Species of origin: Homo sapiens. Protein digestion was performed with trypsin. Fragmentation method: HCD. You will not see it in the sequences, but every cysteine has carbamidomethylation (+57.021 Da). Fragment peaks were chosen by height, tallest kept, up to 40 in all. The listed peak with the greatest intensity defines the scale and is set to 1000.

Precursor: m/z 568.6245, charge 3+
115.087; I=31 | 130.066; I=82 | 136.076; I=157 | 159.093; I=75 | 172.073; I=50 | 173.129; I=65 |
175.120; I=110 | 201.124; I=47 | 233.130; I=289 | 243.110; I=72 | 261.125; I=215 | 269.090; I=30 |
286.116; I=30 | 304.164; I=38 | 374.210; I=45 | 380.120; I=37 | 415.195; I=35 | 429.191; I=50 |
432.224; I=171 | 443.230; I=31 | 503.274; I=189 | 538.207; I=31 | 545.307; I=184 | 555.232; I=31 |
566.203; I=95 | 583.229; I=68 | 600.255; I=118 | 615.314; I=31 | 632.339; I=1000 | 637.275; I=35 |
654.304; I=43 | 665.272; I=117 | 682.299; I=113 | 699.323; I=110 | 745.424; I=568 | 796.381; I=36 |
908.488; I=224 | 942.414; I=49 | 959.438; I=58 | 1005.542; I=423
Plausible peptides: {"GNNQWVPYISLQER": "very strong"}
Modifications: none | Elemental formula: C76H114N22O23 | Mass error: +5.2 ppm | Bonds covered: 11 of 13 | From protein: Growth arrest and DNA damage-inducible protein GADD45 beta (GADD45B, O75293) | Position in protein: 147-160 | Taxon: Homo sapiens | Order taken from the database: G1-N2, Q4-W5
Ions assigned:
115.087; I=31 (?) | 130.066; I=82 (?) | 136.076; I=157 (imm Y) | 159.093; I=75 (imm W) | 172.073; I=50 (b2) | 173.129; I=65 (internal IS-CO) |
175.120; I=110 (y1) | 201.124; I=47 (internal IS) | 233.130; I=289 (internal PY-CO) | 243.110; I=72 (internal NQ) | 261.125; I=215 (internal PY) | 269.090; I=30 (b3-NH3) |
286.116; I=30 (b3) | 304.164; I=38 (y2) | 374.210; I=45 (internal PYI) | 380.120; I=37 (?) | 415.195; I=35 (y3-NH3) | 429.191; I=50 (internal NQW) |
432.224; I=171 (y3) | 443.230; I=31 (?) | 503.274; I=189 (y8++) | 538.207; I=31 (?) | 545.307; I=184 (y4) | 555.232; I=31 (?) |
566.203; I=95 (?) | 583.229; I=68 (b5-NH3) | 600.255; I=118 (b5) | 615.314; I=31 (y5-NH3) | 632.339; I=1000 (y5) | 637.275; I=35 (?) |
654.304; I=43 (?) | 665.272; I=117 (?) | 682.299; I=113 (b6-NH3) | 699.323; I=110 (b6) | 745.424; I=568 (y6) | 796.381; I=36 (b7) |
908.488; I=224 (y7) | 942.414; I=49 (b8-NH3) | 959.438; I=58 (b8) | 1005.542; I=423 (y8)